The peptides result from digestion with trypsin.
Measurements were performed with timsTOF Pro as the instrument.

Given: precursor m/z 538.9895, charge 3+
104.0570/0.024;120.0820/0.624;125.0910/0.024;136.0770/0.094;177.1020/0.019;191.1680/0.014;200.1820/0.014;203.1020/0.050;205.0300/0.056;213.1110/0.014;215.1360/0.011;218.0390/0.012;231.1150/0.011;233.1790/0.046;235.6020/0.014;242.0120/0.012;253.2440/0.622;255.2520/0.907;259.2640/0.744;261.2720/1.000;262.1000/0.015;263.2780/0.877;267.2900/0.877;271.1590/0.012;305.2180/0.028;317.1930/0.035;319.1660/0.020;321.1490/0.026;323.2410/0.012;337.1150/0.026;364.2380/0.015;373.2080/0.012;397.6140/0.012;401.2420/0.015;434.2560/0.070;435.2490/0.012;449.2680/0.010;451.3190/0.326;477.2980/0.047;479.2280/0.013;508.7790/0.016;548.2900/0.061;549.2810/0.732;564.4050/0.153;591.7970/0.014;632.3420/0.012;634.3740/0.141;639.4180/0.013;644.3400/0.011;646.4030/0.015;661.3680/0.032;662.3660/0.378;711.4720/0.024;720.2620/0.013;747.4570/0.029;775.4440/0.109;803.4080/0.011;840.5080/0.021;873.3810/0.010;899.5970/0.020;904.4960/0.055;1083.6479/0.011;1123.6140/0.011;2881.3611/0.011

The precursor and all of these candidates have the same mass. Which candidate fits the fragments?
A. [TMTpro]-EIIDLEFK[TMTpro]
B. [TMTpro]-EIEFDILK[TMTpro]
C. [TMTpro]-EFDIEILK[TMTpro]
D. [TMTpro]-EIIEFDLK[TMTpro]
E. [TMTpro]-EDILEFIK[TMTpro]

E; [TMTpro]-EDILEFIK[TMTpro]. Looking at matched b and y ions, we get 4 for A, 3 for B, 3 for C, 3 for D and 10 for E.

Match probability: 99%
Assigned peaks: 120.08: F immonium, 434.26: b1, 451.32: y1, 477.30: y5²⁺, 549.28: b2, 564.41: y2, 634.37: a3, 662.37: b3, 711.47: y3, 747.46: a4, 775.44: b4, 840.51: y4, 904.50: b5